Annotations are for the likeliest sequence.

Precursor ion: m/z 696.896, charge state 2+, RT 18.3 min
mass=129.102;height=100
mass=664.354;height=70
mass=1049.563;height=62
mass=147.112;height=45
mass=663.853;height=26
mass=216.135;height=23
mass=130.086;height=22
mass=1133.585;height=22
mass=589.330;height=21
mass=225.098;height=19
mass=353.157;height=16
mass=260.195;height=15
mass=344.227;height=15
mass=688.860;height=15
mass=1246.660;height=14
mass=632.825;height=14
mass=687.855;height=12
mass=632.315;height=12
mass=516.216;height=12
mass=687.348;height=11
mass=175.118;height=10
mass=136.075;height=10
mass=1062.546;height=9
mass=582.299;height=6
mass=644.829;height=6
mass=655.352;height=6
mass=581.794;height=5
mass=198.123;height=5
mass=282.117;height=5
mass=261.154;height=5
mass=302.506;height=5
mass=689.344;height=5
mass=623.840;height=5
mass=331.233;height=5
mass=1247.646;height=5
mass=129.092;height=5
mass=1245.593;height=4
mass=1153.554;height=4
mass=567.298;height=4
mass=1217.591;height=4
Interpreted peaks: 129.102: y1-H2O, 1049.563: y10, 147.112: y1, 216.135: b2, 130.086: y1-NH3, 1133.585: b11, 589.330: y11^2, 260.195: y2, 344.227: b3, 1246.660: b12, 136.075: immonium Y, 1062.546: b10, 198.123: b2-H2O, 623.840: b12^2, 331.233: y3, 1247.646: y12-NH3, 567.298: b11^2
Top hit: KSKPNSGSLYAIK
ID confidence: 0.90
PTMs: none
Chemical formula: C62H105N17O19
Theoretical neutral mass: 1391.7773 Da
Share of listed intensity explained: 58%
Bond coverage: 5 of 12
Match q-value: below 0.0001
Neutral mass: 1391.777 Da
Residues the ladder does not order: K1-S2, P4-Y10

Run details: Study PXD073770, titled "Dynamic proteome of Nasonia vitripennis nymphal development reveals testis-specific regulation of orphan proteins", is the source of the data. The sample was obtained from Nasonia vitripennis. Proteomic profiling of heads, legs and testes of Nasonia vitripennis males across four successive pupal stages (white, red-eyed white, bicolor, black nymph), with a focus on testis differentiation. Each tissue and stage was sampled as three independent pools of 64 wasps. Proteins were cut into peptides with trypsin. The data come from Q Exactive HF.